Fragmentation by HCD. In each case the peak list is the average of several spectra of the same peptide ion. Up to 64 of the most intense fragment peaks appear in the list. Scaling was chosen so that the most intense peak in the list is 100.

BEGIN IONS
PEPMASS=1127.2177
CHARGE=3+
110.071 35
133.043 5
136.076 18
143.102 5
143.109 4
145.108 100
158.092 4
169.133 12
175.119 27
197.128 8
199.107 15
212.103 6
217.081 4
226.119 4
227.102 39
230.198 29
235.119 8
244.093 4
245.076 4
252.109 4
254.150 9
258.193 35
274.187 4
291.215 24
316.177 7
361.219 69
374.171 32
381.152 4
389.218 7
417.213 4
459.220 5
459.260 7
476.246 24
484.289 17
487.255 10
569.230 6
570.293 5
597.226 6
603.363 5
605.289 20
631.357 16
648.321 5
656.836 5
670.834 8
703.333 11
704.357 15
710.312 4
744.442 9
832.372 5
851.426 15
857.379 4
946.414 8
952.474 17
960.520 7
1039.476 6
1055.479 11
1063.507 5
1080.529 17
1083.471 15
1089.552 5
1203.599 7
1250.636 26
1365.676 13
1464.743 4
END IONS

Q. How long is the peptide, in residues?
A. The peptide is 28 residues long.

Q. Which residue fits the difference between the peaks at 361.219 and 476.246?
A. For a gap of 115.027, the match is aspartate (D), with residue mass 115.027.

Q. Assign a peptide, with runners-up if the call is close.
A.
* [iTRAQ4plex]-IPEFLTDENHPVGYC[Carbamidomethyl]VNGIQTFVEDSVR (prob. 99%)

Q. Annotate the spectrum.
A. whole tag 145.108; y3 361.219; int. PE 227.102; imm(H) 110.071; b1 258.193; int. PEF 374.171; a1 230.198; y1 175.119; y11 1250.636; y4 476.246; y5 605.289; imm(Y) 136.076; y9 1080.529; y8 952.474; b3 484.289; b4 631.357; y6 704.357; int. PE-CO 199.107; y7 851.426; int. PV-CO 169.133; int. PEFLTD 703.333; int. PEFL 487.255; b5 744.442; int. PVG 254.150; b10 2+ 670.834; int. HP 235.119; int. PV 197.128; b7 960.520; b9 1203.599; imm(C(cam)) 133.043; a4 603.363; y9-NH3 1063.507; y4-NH3 459.220; b8 1089.552; int. EN 244.093; int. TD 217.081; y2 274.187; int. DE 245.076; y1-NH3 158.092; int. NH 252.109; int. ENH 381.152; y7-H2O 2+ 417.213

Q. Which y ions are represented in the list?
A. y1, y2, y3, y4, y5, y6, y7, y8, y9 and y11.

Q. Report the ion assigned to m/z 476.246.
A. m/z 476.246 is y4: the last 4 residues (DSVR), charge 1+.

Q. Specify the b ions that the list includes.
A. b1, b3, b4, b5, b7, b8, b9 and b10.